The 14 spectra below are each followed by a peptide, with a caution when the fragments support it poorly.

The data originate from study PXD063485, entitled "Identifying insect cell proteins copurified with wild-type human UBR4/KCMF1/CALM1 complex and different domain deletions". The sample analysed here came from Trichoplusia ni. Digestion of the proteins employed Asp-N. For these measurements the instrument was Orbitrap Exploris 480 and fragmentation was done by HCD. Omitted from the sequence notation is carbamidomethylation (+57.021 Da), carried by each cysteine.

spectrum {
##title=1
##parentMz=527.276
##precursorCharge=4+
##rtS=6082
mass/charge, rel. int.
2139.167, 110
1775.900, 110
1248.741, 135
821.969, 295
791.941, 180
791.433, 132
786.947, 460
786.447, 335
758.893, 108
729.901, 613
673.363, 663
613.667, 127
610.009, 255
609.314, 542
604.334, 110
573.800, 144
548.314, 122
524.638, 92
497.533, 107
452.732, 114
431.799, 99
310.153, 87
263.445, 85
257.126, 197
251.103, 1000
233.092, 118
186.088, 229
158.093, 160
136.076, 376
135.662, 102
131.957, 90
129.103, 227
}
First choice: DYNAAIIKALECRVWQR
Match confidence: 99%
Chemical formula: C93H148N28O26S
Matched intensity: 74%
Fragment annotation:
452.732  y6^2+
573.800  y8^2+
609.314  y9^2+
673.363  y10^2+
729.901  y11^2+
786.447  y12^2+
524.638  y12^3+
821.969  y13^2+
548.314  y13^3+
610.009  y15^3+
158.093  y1-NH3
251.103  a2
186.088  NA internal
257.126  NAA internal
136.076  Imm-Y
786.947  y12^2+ iso1

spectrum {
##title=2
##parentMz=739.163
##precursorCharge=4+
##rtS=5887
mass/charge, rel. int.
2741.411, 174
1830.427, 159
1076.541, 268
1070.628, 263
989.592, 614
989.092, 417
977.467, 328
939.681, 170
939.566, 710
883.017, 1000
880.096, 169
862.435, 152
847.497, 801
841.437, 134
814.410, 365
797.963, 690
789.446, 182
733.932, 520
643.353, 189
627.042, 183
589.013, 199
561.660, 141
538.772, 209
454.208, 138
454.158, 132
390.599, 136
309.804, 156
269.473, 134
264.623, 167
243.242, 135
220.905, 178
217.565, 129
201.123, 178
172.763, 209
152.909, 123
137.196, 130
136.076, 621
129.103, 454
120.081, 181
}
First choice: DNTGAKNLYVIAVQGIKGRLNRLPAAGSG
Match confidence: 90%
Chemical formula: C128H217N41O39
Matched intensity: 64%
Fragment annotation:
733.932  y15^2+
797.963  y16^2+
847.497  y17^2+
883.017  y18^2+
589.013  y18^3+
939.566  y19^2+
989.092  y20^2+
1070.628  y21^2+
814.410  b8
977.467  b9
1076.541  b10
538.772  b10^2+
789.446  y16-NH3^2+
136.076  Imm-Y
989.592  y20^2+ iso1

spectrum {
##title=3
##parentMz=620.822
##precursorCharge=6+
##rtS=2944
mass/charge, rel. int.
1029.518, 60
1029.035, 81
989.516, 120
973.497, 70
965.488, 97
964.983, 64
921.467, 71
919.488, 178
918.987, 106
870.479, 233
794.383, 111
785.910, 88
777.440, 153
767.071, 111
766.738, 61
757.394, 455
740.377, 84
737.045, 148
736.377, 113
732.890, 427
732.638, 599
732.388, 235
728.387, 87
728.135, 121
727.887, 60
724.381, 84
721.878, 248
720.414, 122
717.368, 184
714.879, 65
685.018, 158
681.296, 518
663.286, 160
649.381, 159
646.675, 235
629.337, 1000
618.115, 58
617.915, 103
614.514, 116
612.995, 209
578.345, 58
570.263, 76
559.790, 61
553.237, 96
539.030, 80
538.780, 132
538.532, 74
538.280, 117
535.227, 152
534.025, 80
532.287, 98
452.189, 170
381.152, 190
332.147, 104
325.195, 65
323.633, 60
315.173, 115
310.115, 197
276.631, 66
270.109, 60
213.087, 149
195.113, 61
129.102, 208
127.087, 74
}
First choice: DGHAATQIPARPVGAAGPDTPERPASNSKLQPGARASA
Match confidence: 90%
Chemical formula: C156H255N53O53
Matched intensity: 57%
Fragment annotation:
532.287  y6
629.337  y7
315.173  y7^2+
757.394  y8
870.479  y9
727.887  y15^2+
918.987  y18^2+
612.995  y18^3+
646.675  y19^3+
685.018  y20^3+
717.368  y21^3+
736.377  y22^3+
310.115  b3
381.152  b4
452.189  b5
553.237  b6
681.296  b7
794.383  b8
559.790  b11^2+
721.878  b15^2+
785.910  b17^2+
740.377  y8-NH3
535.227  b6-H2O
663.286  b7-H2O
332.147  b7-H2O^2+
213.087  PD internal
270.109  GPD internal
578.345  PARPVG internal
728.387  y15^2+ iso1
919.488  y18^2+ iso1

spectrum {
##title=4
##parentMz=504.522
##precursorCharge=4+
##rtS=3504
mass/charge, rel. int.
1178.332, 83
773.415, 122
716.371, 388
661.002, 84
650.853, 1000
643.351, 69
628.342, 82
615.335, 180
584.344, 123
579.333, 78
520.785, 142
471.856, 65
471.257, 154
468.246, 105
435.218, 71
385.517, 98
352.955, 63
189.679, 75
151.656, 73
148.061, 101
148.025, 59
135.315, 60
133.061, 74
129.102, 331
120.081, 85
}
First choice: DKVQLMAAERKARQELE
Match confidence: 90%
Chemical formula: C84H147N27O28S
Matched intensity: 52%
Fragment annotation:
148.061  y1
615.335  y10^2+
650.853  y11^2+
716.371  y12^2+
471.257  b4
584.344  b5

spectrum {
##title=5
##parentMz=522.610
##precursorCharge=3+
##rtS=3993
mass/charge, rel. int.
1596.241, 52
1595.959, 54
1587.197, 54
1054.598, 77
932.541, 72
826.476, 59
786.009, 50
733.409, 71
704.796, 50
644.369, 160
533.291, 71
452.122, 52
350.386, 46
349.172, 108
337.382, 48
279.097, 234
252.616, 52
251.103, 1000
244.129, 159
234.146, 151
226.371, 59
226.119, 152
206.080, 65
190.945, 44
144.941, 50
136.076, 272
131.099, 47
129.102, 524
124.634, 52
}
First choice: DYLNQAKSLAIDKS
Match confidence: 90%
Chemical formula: C68H112N18O24
Matched intensity: 59%
Fragment annotation:
234.146  y2
349.172  y3
533.291  y5
733.409  y7
932.541  y9
644.369  y12^2+
279.097  b2
251.103  a2
244.129  DK internal
136.076  Imm-Y

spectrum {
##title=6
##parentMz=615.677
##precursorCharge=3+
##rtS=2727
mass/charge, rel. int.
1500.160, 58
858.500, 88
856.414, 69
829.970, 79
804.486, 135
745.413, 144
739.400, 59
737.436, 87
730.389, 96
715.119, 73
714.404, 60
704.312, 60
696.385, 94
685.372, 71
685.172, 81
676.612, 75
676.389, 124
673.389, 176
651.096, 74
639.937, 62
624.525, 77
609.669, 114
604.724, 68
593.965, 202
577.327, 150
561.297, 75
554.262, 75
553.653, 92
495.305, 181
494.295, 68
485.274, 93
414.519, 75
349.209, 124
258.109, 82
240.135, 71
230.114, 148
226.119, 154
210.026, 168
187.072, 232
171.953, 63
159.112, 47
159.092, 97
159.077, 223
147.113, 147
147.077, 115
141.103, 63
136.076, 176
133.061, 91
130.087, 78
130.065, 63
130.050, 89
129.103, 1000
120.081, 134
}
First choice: DAANKAVADGKKVIDTTK
Match confidence: 99%
Chemical formula: C78H137N23O28
Matched intensity: 49%
Fragment annotation:
147.113  y1
349.209  y3
676.389  y6
804.486  y7
495.305  y9^2+
673.389  y13^2+
737.436  y14^2+
829.970  y16^2+
553.653  y16^3+
187.072  b2
258.109  b3
856.414  b9
129.103  y1-H2O
130.087  y1-NH3
554.262  b6-NH3
159.077  a2
230.114  a3
609.669  p-H2O^3+

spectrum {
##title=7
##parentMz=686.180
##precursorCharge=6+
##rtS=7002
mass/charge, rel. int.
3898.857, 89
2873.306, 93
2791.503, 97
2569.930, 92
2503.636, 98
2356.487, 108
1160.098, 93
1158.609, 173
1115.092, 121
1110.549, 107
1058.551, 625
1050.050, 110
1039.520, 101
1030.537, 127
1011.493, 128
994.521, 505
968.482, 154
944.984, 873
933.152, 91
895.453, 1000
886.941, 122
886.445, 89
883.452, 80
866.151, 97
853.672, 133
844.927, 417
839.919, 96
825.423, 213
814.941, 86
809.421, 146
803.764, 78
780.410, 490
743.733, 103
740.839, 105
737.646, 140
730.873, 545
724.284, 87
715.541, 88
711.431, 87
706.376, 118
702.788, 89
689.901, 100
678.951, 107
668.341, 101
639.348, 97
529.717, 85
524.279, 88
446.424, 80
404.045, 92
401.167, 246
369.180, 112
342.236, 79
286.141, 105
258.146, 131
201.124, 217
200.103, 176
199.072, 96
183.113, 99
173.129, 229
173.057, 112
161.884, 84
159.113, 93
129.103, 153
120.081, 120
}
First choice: DGLDPNRSIAADGESVAQSIGAVVTEVSSSSSRKWRHATA
Match confidence: 90%
Chemical formula: C171H279N55O63
Matched intensity: 62%
Fragment annotation:
200.103  y4^2+
730.873  y13^2+
780.410  y14^2+
844.927  y15^2+
895.453  y16^2+
944.984  y17^2+
994.521  y18^2+
1058.551  y20^2+
1115.092  y21^2+
743.733  y21^3+
1158.609  y22^2+
173.057  b2
286.141  b3
401.167  b4
968.482  b9
1039.520  b10
1110.549  b11
886.445  y16-H2O^2+
886.941  y16-NH3^2+
740.839  b15-H2O^2+
258.146  a3
173.129  SI-CO internal
183.113  SI-H2O internal
201.124  SI internal

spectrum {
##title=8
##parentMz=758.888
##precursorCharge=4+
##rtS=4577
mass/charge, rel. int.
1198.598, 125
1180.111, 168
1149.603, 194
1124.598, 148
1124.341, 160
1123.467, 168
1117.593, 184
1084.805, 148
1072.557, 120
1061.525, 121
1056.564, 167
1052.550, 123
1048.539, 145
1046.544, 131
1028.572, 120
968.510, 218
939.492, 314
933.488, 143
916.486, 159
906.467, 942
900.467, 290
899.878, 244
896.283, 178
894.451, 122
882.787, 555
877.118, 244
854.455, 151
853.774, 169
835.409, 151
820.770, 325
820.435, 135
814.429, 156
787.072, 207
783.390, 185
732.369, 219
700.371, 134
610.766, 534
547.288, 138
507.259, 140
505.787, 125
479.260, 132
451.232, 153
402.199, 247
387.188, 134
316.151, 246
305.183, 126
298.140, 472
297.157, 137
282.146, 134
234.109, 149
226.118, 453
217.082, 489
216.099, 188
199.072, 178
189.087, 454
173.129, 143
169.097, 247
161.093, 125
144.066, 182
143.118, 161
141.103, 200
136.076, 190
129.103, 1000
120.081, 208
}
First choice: DTVASTVDSTKKTAQSTLETGKTYVDSAK
Match confidence: 90%
Chemical formula: C127H214N34O51
Matched intensity: 49%
Fragment annotation:
305.183  y3
783.390  y7
968.510  y9
1198.598  y11
900.467  y17^2+
1180.111  y22^2+
787.072  y22^3+
853.774  y24^3+
882.787  y25^3+
906.467  y26^3+
939.492  y27^3+
217.082  b2
316.151  b3
387.188  b4
1061.525  b21^2+
129.103  y1-H2O
402.199  y4-H2O
894.451  y8-NH3
199.072  b2-H2O
298.140  b3-H2O
189.087  a2
216.099  QS internal
136.076  Imm-Y

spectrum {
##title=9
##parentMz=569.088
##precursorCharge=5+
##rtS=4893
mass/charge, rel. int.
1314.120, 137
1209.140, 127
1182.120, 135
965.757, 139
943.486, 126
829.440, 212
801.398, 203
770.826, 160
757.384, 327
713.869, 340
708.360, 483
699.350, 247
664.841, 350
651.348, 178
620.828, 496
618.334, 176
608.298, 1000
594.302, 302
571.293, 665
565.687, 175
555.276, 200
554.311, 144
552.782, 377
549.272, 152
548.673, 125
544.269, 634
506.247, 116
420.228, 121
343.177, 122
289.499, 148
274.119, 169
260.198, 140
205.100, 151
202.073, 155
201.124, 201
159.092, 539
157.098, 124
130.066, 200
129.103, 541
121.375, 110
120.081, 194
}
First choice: DRAMSERIQQLSWVGERHLECKL
Match confidence: 90%
Chemical formula: C120H197N39O37S2
Matched intensity: 66%
Fragment annotation:
260.198  y2
420.228  y3
549.272  y4
571.293  y9^2+
620.828  y10^2+
713.869  y11^2+
757.384  y12^2+
343.177  b3
544.269  b9^2+
608.298  b10^2+
664.841  b11^2+
708.360  b12^2+
801.398  b13^2+
699.350  b12-H2O^2+
565.687  p-NH3^5+
129.103  VG-CO internal
157.098  VG internal
201.124  LS internal
274.119  SW internal
159.092  Imm-W

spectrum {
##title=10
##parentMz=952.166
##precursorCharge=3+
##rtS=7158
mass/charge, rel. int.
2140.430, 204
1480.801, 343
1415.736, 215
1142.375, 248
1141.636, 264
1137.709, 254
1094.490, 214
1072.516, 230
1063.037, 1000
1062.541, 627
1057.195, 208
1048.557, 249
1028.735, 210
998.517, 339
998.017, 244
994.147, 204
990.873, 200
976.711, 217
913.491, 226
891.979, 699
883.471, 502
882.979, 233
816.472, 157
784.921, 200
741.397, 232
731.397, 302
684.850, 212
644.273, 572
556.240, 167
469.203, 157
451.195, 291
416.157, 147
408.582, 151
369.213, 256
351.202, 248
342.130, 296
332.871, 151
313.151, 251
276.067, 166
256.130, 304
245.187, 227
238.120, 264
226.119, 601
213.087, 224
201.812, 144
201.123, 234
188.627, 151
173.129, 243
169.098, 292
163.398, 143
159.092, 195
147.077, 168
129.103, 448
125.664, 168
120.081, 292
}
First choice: PASICDPVTSALRLSLTPDEPQSSSLL
Match confidence: 90%
Chemical formula: C122H204N32O44S
Matched intensity: 51%
Fragment annotation:
245.187  y2
731.397  y7
1072.516  y10
169.098  b2
256.130  b3
369.213  b4
644.273  b6
684.850  b13^2+
741.397  b14^2+
784.921  b15^2+
891.979  b17^2+
998.017  b19^2+
1062.541  b20^2+
1048.557  y20-H2O^2+
238.120  b3-H2O
351.202  b4-H2O
882.979  b17-H2O^2+
883.471  b17-NH3^2+
313.151  PQS internal
342.130  PDE internal
998.517  b19^2+ iso1
1063.037  b20^2+ iso1

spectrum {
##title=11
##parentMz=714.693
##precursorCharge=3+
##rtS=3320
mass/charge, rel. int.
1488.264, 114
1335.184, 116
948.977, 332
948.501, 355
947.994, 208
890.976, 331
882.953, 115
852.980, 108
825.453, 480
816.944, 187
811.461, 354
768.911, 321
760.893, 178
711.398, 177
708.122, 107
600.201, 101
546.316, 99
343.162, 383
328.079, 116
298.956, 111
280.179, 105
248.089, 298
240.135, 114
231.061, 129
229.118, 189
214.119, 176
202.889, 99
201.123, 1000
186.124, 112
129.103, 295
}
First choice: DLNVEKPNKRVNELMNND
Match confidence: 90%
Chemical formula: C88H148N28O32S
Matched intensity: 61%
Fragment annotation:
248.089  y2
229.118  b2
343.162  b3
768.911  b13^2+
825.453  b14^2+
890.976  b15^2+
947.994  b16^2+
231.061  y2-NH3
816.944  b14-NH3^2+
201.123  a2
186.124  NV-CO internal
214.119  NV internal
948.501  b16^2+ iso1

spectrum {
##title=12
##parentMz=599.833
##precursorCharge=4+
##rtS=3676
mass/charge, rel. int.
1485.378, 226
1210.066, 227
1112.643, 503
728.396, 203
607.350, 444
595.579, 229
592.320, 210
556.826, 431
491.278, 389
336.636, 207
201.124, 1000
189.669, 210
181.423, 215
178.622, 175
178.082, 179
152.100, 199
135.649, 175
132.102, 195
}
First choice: DIQKKDIENVTPNVVREKSAI
Match confidence: 60%
Fragment annotation:
132.102  y1
1112.643  y10
556.826  y10^2+
607.350  y11^2+
728.396  b6
592.320  b10^2+
201.124  a2
595.579  p-NH3^4+

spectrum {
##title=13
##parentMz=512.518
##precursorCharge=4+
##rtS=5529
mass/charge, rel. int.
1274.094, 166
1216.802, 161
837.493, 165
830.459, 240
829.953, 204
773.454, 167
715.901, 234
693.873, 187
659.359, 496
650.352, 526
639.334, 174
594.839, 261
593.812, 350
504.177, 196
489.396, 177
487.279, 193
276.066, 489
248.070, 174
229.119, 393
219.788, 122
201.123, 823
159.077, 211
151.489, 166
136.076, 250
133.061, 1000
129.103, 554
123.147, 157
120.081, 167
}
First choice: DCIDLIESKHHGIFHLL
Match confidence: 90%
Chemical formula: C92H143N25O26S
Matched intensity: 38%
Fragment annotation:
487.279  y8^2+
594.839  y10^2+
659.359  y11^2+
715.901  y12^2+
829.953  y14^2+
276.066  b2
504.177  b4
650.352  y11-H2O^2+
248.070  a2
120.081  Imm-F
830.459  y14^2+ iso1

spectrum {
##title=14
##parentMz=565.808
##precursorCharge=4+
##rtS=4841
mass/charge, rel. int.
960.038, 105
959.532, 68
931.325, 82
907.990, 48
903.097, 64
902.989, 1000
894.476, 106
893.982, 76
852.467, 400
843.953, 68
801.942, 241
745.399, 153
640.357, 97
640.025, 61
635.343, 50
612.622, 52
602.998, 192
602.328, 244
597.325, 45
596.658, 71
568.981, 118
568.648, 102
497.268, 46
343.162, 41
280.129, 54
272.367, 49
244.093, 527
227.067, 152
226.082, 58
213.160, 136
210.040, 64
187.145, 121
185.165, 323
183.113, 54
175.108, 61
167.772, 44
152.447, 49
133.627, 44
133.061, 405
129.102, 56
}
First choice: DQVITTLVRVTKCNQRESL
Match confidence: 90%
Chemical formula: C94H166N30O32S
Matched intensity: 72%
Fragment annotation:
745.399  y12^2+
497.268  y12^3+
801.942  y13^2+
852.467  y14^2+
568.648  y14^3+
902.989  y15^2+
602.328  y15^3+
959.532  y16^2+
640.025  y16^3+
244.093  b2
343.162  b3
843.953  y14-NH3^2+
893.982  y15-H2O^2+
894.476  y15-NH3^2+
226.082  b2-H2O
227.067  b2-NH3
185.165  VI-CO internal
213.160  VI internal
568.981  y14^3+ iso1
640.357  y16^3+ iso1
960.038  y16^2+ iso1